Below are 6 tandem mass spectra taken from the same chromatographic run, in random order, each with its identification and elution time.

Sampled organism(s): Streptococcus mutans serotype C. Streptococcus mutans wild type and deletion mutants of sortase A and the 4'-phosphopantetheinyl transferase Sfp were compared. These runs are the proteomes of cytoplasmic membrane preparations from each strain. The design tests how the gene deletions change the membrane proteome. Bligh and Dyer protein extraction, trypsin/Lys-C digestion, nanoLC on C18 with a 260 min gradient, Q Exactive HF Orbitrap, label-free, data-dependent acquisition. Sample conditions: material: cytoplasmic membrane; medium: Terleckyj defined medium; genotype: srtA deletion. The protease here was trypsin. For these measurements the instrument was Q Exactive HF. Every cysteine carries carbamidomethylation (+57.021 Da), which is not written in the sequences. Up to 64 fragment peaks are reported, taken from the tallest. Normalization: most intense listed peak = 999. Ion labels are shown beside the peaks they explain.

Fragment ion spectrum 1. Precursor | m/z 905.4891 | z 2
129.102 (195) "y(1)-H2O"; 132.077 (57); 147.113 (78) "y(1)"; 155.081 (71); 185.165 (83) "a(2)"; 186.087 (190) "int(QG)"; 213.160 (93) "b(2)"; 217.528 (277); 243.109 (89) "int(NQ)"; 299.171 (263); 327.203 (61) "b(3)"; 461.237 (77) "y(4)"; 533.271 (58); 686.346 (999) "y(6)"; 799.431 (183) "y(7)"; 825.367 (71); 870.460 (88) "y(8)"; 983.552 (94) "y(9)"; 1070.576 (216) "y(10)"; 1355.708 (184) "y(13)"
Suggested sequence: LVNQDGLSLALPQGQEK
Assignment confidence: very high, 99%
RT (min): 71.5

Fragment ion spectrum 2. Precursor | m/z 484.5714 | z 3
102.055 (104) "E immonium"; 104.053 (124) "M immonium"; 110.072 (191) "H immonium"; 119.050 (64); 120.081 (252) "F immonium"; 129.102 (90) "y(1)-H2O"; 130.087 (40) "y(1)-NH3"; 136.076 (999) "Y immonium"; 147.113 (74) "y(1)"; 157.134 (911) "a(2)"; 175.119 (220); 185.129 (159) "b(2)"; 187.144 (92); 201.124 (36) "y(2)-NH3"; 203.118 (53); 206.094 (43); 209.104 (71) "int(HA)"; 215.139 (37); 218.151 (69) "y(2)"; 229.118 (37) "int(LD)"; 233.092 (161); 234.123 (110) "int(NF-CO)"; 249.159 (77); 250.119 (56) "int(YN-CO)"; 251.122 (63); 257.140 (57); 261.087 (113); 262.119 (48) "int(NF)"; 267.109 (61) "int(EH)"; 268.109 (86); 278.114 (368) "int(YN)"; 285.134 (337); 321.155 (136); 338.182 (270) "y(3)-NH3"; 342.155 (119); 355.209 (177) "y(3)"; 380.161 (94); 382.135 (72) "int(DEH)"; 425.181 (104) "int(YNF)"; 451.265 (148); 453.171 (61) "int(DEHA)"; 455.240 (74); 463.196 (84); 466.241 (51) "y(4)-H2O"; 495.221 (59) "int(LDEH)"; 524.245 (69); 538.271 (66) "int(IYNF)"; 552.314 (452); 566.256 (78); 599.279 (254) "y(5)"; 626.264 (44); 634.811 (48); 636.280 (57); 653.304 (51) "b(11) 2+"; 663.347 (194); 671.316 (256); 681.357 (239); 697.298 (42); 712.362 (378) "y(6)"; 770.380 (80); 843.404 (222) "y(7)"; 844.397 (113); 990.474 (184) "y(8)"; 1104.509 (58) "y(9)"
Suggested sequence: AIYNFMLDEHAK
Assignment confidence: very high, 99%
Looks chimeric with: FHGLTDVETIYR (3+, m/z 484.25): y(1) (175.119) | b(2) (285.134) | b(3) (342.155) | y(3) (451.265) | b(4) (455.240) | y(4) (552.314) | b(6) (671.316) | y(5) (681.357) | b(7) (770.380)
RT (min): 62.5

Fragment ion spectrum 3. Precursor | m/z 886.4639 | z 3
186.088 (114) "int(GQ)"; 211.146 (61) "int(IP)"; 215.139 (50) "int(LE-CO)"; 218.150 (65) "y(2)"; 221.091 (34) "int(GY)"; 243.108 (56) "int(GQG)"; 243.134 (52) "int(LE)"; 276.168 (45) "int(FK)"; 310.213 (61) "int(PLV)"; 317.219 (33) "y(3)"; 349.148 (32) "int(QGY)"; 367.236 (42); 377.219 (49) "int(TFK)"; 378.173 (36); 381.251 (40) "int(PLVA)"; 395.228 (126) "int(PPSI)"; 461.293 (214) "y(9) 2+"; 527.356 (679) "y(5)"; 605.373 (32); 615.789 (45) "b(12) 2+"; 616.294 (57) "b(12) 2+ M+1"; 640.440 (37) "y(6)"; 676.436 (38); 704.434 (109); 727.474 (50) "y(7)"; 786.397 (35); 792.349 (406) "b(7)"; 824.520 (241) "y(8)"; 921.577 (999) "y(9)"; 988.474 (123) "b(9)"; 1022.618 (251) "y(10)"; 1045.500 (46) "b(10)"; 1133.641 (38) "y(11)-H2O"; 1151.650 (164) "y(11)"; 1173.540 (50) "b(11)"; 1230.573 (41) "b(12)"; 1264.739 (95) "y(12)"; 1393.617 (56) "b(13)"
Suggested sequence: ATFKDDNPVGQGYLETPPSIPLVAK
Assignment confidence: very high, 99%
RT (min): 88.4

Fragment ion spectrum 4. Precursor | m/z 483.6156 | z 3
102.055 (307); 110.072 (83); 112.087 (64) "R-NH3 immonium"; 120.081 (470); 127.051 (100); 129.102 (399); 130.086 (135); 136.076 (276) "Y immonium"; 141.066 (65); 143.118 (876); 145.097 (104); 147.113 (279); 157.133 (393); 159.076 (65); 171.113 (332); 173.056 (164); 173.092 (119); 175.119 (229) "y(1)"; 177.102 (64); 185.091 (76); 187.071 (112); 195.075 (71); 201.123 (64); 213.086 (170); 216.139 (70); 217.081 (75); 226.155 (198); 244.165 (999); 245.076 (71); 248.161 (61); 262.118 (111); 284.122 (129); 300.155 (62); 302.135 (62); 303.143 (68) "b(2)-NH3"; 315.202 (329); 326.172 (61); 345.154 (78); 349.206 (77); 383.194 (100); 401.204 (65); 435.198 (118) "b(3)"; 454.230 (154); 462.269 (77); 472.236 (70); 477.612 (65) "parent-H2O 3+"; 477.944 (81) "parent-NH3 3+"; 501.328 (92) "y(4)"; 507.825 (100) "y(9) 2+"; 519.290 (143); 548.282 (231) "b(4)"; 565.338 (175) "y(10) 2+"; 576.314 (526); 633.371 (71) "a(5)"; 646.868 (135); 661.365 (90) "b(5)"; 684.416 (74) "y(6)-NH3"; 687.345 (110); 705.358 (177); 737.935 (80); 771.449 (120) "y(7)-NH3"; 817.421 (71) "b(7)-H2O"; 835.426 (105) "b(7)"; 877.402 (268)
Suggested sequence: YRDLISSLGLRR
Assignment confidence: very high, 99%
Looks chimeric with: GLETAVGDEGGFAPK (3+, m/z 483.24): y(1) (147.113) | b(2) (171.113) | y(2) (244.165) | b(3) (300.155) | y(3) (315.202) | b(4) (401.204) | y(4) (462.269) | b(5) (472.236) | y(5) (519.290) | y(6) (576.314) | y(7) (705.358) | y(9) (877.402)
RT (min): 56.9

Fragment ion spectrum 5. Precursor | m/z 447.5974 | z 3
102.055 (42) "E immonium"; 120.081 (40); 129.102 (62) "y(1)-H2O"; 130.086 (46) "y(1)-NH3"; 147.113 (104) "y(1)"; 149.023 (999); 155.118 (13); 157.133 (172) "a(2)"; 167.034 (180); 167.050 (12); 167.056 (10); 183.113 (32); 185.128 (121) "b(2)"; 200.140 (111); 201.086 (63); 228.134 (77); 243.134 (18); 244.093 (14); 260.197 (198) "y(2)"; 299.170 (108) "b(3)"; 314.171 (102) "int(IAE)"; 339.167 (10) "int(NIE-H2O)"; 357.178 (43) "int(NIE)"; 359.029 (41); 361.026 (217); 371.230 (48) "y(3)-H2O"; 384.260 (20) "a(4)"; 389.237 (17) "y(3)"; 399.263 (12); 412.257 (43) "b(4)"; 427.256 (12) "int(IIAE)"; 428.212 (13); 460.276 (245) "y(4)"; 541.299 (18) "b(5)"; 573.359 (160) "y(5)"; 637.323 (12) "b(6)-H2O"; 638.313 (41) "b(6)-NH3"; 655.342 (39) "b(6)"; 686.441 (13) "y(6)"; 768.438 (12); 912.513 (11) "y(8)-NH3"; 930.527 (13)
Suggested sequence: ALNIENIIAEIK
Assignment confidence: very high, 99%
RT (min): 110.9

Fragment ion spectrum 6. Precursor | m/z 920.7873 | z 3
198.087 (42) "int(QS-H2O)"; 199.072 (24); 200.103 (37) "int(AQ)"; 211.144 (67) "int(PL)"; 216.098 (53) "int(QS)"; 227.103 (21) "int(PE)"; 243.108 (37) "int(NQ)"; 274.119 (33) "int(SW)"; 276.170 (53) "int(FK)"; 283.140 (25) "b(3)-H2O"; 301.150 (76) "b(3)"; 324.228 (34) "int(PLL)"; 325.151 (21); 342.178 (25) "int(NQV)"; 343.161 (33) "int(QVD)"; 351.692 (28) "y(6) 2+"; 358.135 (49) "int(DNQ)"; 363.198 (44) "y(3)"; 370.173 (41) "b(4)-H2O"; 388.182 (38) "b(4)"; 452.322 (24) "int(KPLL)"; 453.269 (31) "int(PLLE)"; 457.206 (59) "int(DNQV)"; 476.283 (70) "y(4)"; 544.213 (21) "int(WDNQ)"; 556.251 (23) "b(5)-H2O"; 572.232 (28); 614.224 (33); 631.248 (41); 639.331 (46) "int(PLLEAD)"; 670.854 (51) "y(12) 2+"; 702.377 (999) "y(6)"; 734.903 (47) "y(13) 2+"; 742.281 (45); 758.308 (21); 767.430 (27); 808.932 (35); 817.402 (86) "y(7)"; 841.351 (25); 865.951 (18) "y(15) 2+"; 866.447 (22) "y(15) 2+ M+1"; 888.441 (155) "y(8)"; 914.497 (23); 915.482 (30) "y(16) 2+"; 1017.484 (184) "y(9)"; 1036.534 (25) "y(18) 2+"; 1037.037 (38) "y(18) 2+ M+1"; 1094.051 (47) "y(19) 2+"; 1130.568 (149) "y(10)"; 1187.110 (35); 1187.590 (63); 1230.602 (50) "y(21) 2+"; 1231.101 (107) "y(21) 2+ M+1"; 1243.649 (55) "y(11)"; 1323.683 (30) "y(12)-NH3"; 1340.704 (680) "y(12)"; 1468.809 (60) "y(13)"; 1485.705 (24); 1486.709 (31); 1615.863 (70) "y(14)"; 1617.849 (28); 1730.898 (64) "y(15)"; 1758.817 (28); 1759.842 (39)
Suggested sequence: TAQSWDNQVDFKPLLEADPEITSR
Assignment confidence: very high, 99%
RT (min): 95.8